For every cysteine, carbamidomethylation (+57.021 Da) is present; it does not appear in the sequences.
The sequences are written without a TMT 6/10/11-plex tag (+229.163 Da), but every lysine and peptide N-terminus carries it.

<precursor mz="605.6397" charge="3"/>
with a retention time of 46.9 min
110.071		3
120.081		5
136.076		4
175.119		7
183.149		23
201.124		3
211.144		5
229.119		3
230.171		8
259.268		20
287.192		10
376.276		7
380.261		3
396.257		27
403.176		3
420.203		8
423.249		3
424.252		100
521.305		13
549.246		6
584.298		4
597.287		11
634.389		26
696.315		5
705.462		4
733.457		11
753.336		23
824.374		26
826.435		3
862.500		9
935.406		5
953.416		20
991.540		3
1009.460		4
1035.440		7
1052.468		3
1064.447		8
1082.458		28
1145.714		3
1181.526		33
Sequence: GHPIVEEAGFENMR - 99%
Modifications: only the fixed ones
Calculated monoisotopic mass: 1813.8984 Da
Precursor error: -0.6 ppm
Cleavages seen: 12 of 13
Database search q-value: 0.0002
Protein match: NADH dehydrogenase-like protein YumB (yumB, O05267)
Residues: 268-281
Observed mass: 1813.897 Da
Stretches of unproven order: N12-M13
Ions assigned: {"110.071": "imm H", "120.081": "imm F", "175.119": "y1", "183.149": "internal PI-CO", "201.124": "internal VE-CO", "211.144": "internal PI", "229.119": "internal VE", "230.171": "tag ion", "287.192": "b1", "396.257": "a2", "403.176": "y3-NH3", "420.203": "y3", "424.252": "b2", "521.305": "b3", "549.246": "y4", "634.389": "b4", "696.315": "y5", "705.462": "a5", "733.457": "b5", "753.336": "y6", "824.374": "y7", "862.500": "b6", "935.406": "y8-H2O", "953.416": "y8", "991.540": "b7", "1064.447": "y9-H2O", "1082.458": "y9", "1181.526": "y10"}

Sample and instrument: The origin of the sample is Bacillus subtilis PY79. Sample conditions: strain: PY79; material: mature spores; extract: high pH reversed-phase peptide fraction; fraction: 2. Protein cleavage by trypsin. Measured on Orbitrap Fusion.